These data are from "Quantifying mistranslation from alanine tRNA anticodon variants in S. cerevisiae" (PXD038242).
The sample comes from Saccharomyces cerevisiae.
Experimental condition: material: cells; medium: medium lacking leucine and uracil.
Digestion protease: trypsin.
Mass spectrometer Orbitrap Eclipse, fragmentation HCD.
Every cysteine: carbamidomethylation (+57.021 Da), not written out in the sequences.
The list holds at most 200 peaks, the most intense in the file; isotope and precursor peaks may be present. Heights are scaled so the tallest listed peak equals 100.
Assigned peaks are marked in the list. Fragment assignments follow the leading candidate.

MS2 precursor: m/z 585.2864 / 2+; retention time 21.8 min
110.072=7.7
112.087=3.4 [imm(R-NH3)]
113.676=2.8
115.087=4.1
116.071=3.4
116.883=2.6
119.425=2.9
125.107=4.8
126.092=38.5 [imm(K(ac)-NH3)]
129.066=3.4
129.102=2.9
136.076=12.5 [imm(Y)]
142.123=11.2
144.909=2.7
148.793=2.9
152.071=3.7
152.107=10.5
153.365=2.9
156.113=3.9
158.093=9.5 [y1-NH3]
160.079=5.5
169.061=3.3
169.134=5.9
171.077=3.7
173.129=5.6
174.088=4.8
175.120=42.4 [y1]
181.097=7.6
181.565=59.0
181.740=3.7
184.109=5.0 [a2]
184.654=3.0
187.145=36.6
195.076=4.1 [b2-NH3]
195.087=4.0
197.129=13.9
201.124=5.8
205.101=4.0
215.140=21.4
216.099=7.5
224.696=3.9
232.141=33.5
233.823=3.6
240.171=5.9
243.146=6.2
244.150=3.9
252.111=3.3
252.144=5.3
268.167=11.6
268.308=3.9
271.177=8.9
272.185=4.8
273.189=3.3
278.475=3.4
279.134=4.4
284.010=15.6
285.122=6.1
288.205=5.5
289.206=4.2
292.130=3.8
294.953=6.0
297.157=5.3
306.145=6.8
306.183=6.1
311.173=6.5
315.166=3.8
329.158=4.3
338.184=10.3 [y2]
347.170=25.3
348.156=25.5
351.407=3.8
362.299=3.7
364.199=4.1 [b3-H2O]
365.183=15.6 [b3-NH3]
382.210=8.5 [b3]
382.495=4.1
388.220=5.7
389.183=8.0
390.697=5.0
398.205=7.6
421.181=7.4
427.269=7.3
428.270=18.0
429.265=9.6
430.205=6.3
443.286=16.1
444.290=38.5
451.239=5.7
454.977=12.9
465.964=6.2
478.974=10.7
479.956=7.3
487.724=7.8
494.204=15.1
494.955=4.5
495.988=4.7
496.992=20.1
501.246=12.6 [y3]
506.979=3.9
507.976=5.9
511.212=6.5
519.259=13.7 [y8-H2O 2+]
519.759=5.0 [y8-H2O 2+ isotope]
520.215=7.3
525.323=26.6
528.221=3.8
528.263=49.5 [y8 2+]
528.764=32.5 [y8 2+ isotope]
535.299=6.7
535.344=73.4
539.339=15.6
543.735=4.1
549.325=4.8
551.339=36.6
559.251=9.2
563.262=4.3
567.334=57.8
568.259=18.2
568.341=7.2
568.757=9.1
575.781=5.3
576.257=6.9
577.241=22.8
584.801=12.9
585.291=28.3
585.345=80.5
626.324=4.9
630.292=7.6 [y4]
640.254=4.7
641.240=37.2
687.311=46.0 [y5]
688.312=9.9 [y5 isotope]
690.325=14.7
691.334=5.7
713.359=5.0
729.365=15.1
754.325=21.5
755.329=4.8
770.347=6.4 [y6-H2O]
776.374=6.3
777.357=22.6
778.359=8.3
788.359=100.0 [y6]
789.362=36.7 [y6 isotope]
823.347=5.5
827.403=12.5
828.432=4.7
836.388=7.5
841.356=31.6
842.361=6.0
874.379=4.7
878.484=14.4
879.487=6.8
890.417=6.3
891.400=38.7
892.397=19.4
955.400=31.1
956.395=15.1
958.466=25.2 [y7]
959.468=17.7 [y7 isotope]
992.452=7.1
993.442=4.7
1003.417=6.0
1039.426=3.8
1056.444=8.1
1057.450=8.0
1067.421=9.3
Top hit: NPK(ac)TGEYYR
Conf.: very high, 99%
Modifications: acetylation on K3
Calculated mass: 1168.5513 Da
Share of listed intensity explained: 24%
Bond coverage: 8 of 8
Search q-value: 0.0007
Protein match: Glycine--tRNA ligase 2 (GRS2, Q06817)
Residues: 93-101
Taxon: Saccharomyces cerevisiae
Measured neutral mass: 1168.558 Da
Residues the ladder does not order: none